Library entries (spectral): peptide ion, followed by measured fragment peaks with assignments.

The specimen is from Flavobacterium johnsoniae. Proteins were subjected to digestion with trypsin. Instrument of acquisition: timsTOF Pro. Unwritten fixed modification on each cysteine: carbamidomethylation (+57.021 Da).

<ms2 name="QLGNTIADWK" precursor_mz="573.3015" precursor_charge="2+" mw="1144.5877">
<peak_mz>1127.5819 632.3393 904.4604 519.2571 526.2589 974.4933 811.3775 744.3248 944.4226 611.3260 1017.5225 786.3275 565.7524 722.9491 333.1886 313.1691 965.5012 497.2381 332.1362 380.2298 396.1877 440.7045 299.1776 401.2055 1033.3992 788.4248 334.1333 352.1213 429.2219 527.7394 449.2255 425.2093 735.4006 311.1659 397.1654 592.3014 1099.5730 444.7193 767.3454 440.2193 534.7396 365.1808 445.2571 609.3522 369.1708 383.1937 647.3625 797.4140 448.2158 721.3746 590.3530 796.3993 764.4005 768.3195 702.4048 922.4087 733.3837 863.4024 891.4652 508.2607 626.2882 549.2495 999.5148 722.3247</peak_mz>
<relInt>1000 344 295 280 244 231 225 220 181 178 178 172 167 157 154 145 141 139 135 134 134 134 132 126 123 119 117 117 117 115 112 108 108 106 106 101 101 99 99 97 97 93 90 88 84 84 84 84 81 81 77 77 75 73 71 71 70 68 64 62 62 60 60 57</relInt>
<annotation>"" "y5" "y8" "y4" "" "" "" "" "" "" "y9" "" "" "" "y2" "" "" "b5-NH3" "" "" "b4-NH3" "" "" "" "" "" "" "" "" "" "" "" "" "" "" "" "" "" "" "" "" "" "" "" "" "" "" "" "y3" "" "" "b8-NH3" "" "" "" "" "y6" "" "" "" "" "" "y9-H2O" ""</annotation>
</ms2>
How sure: high

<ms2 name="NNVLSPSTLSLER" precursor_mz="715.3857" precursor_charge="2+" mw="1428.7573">
<peak_mz>1102.6130 328.1611 902.4942 990.5302 989.5167 528.2767 1411.7429 441.2439 904.4900 1429.6898 511.2590 229.0911 504.2777 904.5093 424.2172 396.2203 452.2646 703.3776 564.3107 452.7550 808.4475 776.3921 564.6268 429.2055 401.6274 626.2881 805.4378 617.3563 842.4532 387.2557 417.2405 989.5970 414.2539 580.2966 607.2939 637.2214 718.2689 704.9797 1202.6759 229.0979 270.1433 548.2182 291.1198 595.8135 426.2057 463.2958 1102.0475 269.4982 370.1664 495.7616 942.9857 598.2821 908.4858 1072.5935 593.2305 284.1668 494.2361 561.3505 624.8307 361.1823 466.2282 717.1786 399.2192 409.1036</peak_mz>
<relInt>1000 869 855 583 427 410 368 219 210 206 155 134 134 122 106 83 82 73 73 69 69 67 65 64 63 63 63 61 61 59 58 58 57 57 55 55 55 54 54 53 53 53 52 52 51 50 50 49 49 49 49 48 47 47 46 45 45 45 45 44 44 44 43 43</relInt>
<annotation>"y10" "b3" "y8" "" "y9" "b5" "" "b4" "" "" "b5-NH3" "b2" "y4" "" "b4-NH3" "" "" "" "" "" "" "" "" "" "" "" "y7" "y5" "" "" "y3" "" "" "" "" "" "" "" "" "" "" "" "" "" "" "" "" "" "" "" "" "" "b9-H2O" "" "" "" "" "" "" "" "" "" "int. PSTL" ""</annotation>
</ms2>
How sure: high

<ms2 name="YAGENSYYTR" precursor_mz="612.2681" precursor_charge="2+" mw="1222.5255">
<peak_mz>989.4282 803.3688 1061.4725 689.3221 1060.4614 603.2911 276.1600 439.2270 503.2325 387.6735 971.4035 530.7393 403.6579 292.1273 603.2744 932.4160 589.7491 604.2613 421.1743 692.3355 691.3303 673.3044 421.1568 908.4084 467.2101 571.7494 595.2610 207.1152 467.1964 300.1919 393.1778 545.7703 817.3235 551.7871 602.2860 550.2334 403.1617 594.7550 1070.4629 501.1814 518.1976 578.2195 414.1637 680.3713 276.1679 358.1432 582.3087 653.2501 715.2845 486.2179 1071.4463 583.2070 235.1048 473.1916 706.3470 1021.4765 992.4485 622.2487 435.1970 699.3111 749.2886 588.2158 593.2422 617.3052</peak_mz>
<relInt>1000 772 191 187 179 101 100 96 75 71 71 62 60 57 57 56 55 54 52 51 51 50 49 49 49 49 49 48 47 46 45 45 45 45 45 44 42 42 42 41 40 40 39 39 38 38 38 37 37 36 36 36 35 35 35 34 34 32 32 32 32 30 30 30</relInt>
<annotation>"y8" "y6" "y9 isotope" "y5" "y9" "" "" "y3" "" "" "y8-H2O" "y9++" "" "b3" "parent-H2O++" "y7" "" "" "b4" "" "" "" "" "" "" "" "" "a2" "" "" "y6-H2O++" "" "" "" "y4" "" "b4-H2O" "" "" "" "b5-NH3" "" "int. SYY" "" "y2" "" "" "" "" "y8-H2O++" "" "" "b2" "" "" "" "" "b6" "" "" "" "" "" ""</annotation>
</ms2>
How sure: high

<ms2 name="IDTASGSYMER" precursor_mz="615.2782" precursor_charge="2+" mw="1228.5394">
<peak_mz>829.3517 742.3165 900.3865 1001.4364 1211.5339 1116.4569 598.2619 685.2959 549.7268 383.1897 815.4243 229.1123 436.2073 304.1596 401.2037 812.3478 312.1528 305.1672 229.1195 357.1759 357.1310 330.1631 502.1993 406.1688 492.7130 1118.4846 408.2266 392.2012 687.3031 435.2100 456.2031 598.2861 441.6858 576.7583 492.2316 604.2423 313.1523 355.1975 562.7471 669.3919 402.2148 270.1043 284.1589 1117.4368 983.4149 435.1975 1017.4670 408.1946 470.2201 331.1615 357.1400 814.3520 357.1849 408.1690 437.1945 482.2281 288.1151 488.2312 541.7271 811.3452 418.1953 904.9193 521.2372 596.2737</peak_mz>
<relInt>1000 439 426 398 353 304 146 99 95 91 79 75 67 64 64 53 53 51 50 47 46 44 43 42 42 41 37 35 33 32 32 32 32 32 31 30 28 28 28 28 28 27 27 27 26 26 26 25 24 24 24 23 23 23 22 22 21 21 20 20 20 20 19 19</relInt>
<annotation>"y7" "y6" "y8" "y9" "" "y10" "y4" "y5" "y10-H2O++" "b4-H2O" "" "" "" "y2" "b4" "" "b3-H2O" "" "b2" "" "" "b3" "" "y7-H2O++" "y9-NH3++" "" "" "" "" "" "" "" "y8-H2O++" "" "" "" "" "" "" "" "" "" "" "" "y9-H2O" "y3" "" "" "b5-H2O" "" "" "" "" "" "" "" "" "b5" "" "y7-H2O" "" "" "" ""</annotation>
</ms2>
How sure: high